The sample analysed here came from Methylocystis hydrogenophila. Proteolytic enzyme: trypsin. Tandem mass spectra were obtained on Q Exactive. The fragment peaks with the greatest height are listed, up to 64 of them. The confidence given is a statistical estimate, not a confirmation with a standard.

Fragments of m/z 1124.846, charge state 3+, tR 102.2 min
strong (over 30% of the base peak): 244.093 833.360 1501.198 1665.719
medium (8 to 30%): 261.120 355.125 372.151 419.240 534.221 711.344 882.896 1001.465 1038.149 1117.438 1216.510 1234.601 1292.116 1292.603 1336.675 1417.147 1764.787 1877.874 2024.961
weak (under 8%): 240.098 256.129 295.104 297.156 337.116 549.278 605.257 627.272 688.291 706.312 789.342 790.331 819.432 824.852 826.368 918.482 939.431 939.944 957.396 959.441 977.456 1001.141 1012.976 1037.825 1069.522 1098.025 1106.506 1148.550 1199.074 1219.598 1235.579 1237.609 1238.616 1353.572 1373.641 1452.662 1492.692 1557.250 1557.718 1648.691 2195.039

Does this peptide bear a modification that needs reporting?
Yes, record carbamidomethylation on C22.

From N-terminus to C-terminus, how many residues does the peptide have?
It contains 29 residues.

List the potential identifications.
DQQPASYDATTGLFLVPTNHVC[Carbamidomethyl]MDYEPFR (confidence 99%)

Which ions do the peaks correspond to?
419.240 [y(3)], 711.344 [y(5)], 826.368 [y(6)], 957.396 [y(7)], 1117.438 [y(8)], 1216.510 [y(9)], 1353.572 [y(10)], 1665.719 [y(13)], 833.360 [y(13)++], 1764.787 [y(14)], 882.896 [y(14)++], 1877.874 [y(15)], 939.431 [y(15)++], 2024.961 [y(16)], 1012.976 [y(16)++], 1069.522 [y(17)++], 2195.039 [y(18)], 1098.025 [y(18)++], 1148.550 [y(19)++], 1199.074 [y(20)++], 1234.601 [y(21)++], 1292.116 [y(22)++], 1373.641 [y(23)++], 1417.147 [y(24)++], 1452.662 [y(25)++], 1501.198 [y(26)++], 244.093 [b(2)], 372.151 [b(3)], 627.272 [b(6)], 790.331 [b(7)], 1648.691 [y(13)-NH3], 824.852 [y(13)-NH3++], 1492.692 [y(26)-NH3++], 355.125 [b(3)-NH3], 256.129 [int PAS], 297.156 [int QPA], 534.221 [int PASYD], 549.278 [int PTNHV], 605.257 [int PASYDA]